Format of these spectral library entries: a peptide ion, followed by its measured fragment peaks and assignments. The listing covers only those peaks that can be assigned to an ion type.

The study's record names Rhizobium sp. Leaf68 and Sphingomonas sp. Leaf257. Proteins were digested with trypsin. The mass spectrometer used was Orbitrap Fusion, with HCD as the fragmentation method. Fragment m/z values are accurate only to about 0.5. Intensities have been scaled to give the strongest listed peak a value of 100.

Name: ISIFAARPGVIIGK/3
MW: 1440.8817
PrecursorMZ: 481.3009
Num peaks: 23
120.13 30 imm F
129.12 43 y1-H2O
147.13 33 y1
173.14 88 a2
183.11 8 b2-H2O
186.16 23 y2-H2O
201.16 56 b2
204.12 100 y2
296.20 14 b3-H2O
317.24 49 y3
430.34 15 y4
455.98 16 y9 2+
491.63 80 y10 2+
564.83 80 y11 2+
621.77 74 y12 2+
664.88 42 y13 2+
683.46 16 y7
684.49 9 y7 isotope
910.63 10 y9
981.62 20 y10
1012.65 25 b10
1013.61 18 b10 isotope
1128.72 8 y11
Conf.: firm

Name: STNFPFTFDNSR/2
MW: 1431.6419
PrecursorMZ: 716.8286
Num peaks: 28
120.11 7 imm F
161.09 4 a2
171.09 10 b2-H2O
175.04 3 y1
189.06 8 b2
245.16 5 y2-NH3
262.11 9 y2
275.11 4 a3
285.14 15 b3-H2O
303.16 30 b3
376.17 11 y3
422.23 16 a4
432.21 4 b4-H2O
450.20 13 b4
483.31 9 y8-H2O 2+
491.24 10 y4
492.32 26 y8 2+
638.29 17 y5
639.33 2 y5 isotope
739.35 17 y6
740.32 5 y6 isotope
795.42 5 b7
886.45 17 y7
887.47 5 y7 isotope
966.51 2 y8-NH3
983.51 100 y8
984.45 27 y8 isotope
1130.66 2 y9
Conf.: firm